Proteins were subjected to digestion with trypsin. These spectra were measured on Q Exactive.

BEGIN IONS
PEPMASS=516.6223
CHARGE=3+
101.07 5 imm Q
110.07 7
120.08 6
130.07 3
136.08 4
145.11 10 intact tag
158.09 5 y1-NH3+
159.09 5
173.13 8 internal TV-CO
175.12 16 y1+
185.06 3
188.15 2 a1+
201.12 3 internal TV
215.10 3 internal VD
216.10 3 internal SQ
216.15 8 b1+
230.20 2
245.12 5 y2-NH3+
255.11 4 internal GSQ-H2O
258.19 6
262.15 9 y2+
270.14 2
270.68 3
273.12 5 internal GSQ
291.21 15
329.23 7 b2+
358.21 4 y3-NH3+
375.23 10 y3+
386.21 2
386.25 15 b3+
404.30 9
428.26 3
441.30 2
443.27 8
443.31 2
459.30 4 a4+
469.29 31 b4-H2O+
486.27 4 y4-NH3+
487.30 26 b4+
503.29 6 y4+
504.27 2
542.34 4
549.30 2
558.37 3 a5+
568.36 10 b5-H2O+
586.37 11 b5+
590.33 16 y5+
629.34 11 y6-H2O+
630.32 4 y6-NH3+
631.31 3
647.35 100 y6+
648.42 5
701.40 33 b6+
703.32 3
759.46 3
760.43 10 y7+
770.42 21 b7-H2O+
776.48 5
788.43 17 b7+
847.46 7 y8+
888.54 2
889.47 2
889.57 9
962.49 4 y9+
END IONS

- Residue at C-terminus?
  Arginine, R.

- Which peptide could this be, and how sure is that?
  (+144.10)-ALGTVDSIGSQLSR (prob. 0.99)